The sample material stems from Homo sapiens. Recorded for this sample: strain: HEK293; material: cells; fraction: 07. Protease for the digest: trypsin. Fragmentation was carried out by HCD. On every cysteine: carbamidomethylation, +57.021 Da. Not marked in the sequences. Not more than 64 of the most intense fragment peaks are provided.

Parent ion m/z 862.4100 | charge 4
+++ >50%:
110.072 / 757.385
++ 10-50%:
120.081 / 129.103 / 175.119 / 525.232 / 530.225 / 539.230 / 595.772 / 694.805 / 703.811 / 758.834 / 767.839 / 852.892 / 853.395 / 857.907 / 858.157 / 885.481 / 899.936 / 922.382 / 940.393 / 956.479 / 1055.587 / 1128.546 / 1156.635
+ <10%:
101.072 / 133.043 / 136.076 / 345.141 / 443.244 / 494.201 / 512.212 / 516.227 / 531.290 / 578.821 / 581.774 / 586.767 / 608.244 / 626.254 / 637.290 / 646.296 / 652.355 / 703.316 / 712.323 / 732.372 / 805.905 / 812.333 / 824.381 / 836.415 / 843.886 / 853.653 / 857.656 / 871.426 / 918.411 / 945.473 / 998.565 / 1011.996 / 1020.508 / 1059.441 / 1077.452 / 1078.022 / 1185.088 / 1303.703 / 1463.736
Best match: EGSTHNWQHITDQIGMFCFTGLKPEQVER at M+1 0.90
Intensity explained: 88%; Bonds covered: 21 of 28; Protein's organism: Homo sapiens; Order taken from the database: E1-H5, P24-E25, Q26-E28
Annotation: 101.072 -> Q immonium; 110.072 -> H immonium; 120.081 -> F immonium; 133.043 -> C(cam) immonium; 175.119 -> y1; 345.141 -> internal TDQ; 443.244 -> y7^2; 494.201 -> b5-18; 512.212 -> b5; 530.225 -> b9-18^2; 531.290 -> y4; 539.230 -> b9^2; 578.821 -> y10^2; 586.767 -> b10-18^2; 595.772 -> b10^2; 608.244 -> b6-18; 626.254 -> b6; 637.290 -> b11-18^2; 646.296 -> b11^2; 652.355 -> y11^2; 694.805 -> b12-18^2; 703.811 -> b12^2; 732.372 -> y12^2; 757.385 -> y6; 758.834 -> b13-18^2; 767.839 -> b13^2; 805.905 -> y13^2; 812.333 -> b7; 824.381 -> b14^2; 843.886 -> b15-18^2; 852.892 -> b15^2; 853.395 -> b15^2+i; 857.656 -> precursor-18^4; 857.907 -> precursor-17^4; 858.157 -> precursor-17^4+i; 871.426 -> y14^2; 885.481 -> y7; 899.936 -> y15^2; 918.411 -> b16^2; 922.382 -> b8-18; 940.393 -> b8; 956.479 -> y16^2; 998.565 -> y8; 1011.996 -> y17-17^2; 1020.508 -> y17^2; 1055.587 -> y9; 1059.441 -> b9-18; 1077.452 -> b9; 1078.022 -> y18^2; 1128.546 -> y19^2; 1156.635 -> y10; 1185.088 -> y20^2; 1303.703 -> y11; 1463.736 -> y12